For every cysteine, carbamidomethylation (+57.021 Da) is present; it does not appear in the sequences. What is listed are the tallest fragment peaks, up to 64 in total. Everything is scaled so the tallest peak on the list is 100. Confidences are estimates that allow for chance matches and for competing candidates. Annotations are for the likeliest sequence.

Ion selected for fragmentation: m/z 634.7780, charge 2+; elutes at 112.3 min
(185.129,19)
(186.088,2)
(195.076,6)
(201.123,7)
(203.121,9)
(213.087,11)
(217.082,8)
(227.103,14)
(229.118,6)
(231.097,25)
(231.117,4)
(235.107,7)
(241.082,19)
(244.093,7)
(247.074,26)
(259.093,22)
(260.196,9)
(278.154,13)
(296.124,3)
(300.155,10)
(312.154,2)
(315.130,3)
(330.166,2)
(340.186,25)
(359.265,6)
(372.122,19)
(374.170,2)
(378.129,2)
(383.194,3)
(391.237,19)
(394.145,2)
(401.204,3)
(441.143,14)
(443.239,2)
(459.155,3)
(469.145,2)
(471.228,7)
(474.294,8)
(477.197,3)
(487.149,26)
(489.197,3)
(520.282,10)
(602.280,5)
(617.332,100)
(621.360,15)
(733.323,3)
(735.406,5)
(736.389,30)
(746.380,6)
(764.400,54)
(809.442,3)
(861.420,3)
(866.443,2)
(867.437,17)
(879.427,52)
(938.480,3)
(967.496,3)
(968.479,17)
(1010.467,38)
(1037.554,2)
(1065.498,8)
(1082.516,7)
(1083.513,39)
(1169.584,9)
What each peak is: int PQ[+0.9840] at 227.103 | a2 at 231.097 | b2-H2O at 241.082 | int MD at 247.074 | b2 at 259.093 | y2 at 278.154 | int PQ[+0.9840]L at 340.186 | b3-H2O at 372.122 | int FPQ[+0.9840] at 374.170 | y3 at 391.237 | int MDF at 394.145 | int PQ[+0.9840]LM at 471.228 | b4-H2O at 487.149 | int DFPQ[+0.9840] at 489.197 | y4 at 520.282 | y5 at 617.332 | y6 at 764.400 | y7-H2O at 861.420 | y7 at 879.427 | y8 at 1010.467
Possible identities:
1. EEMDFPQ[+0.9840]LMK 99%
Formula: C55H85N11O19S2 | Calculated mass: 1267.5465 Da | Protein: Eukaryotic translation initiation factor 3 subunit D (EIF3D, O15371) | Precursor neutral mass: 1267.541 Da

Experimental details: Sample from Homo sapiens. Sample details: run type: fraction series; material: cell lysate tryptic digest; method: 2D SCX-RP UHPLC-MS/MS, long gradients; fraction: SCX 10 mM salt step. The proteins underwent trypsin digestion. Ions fragmented via HCD.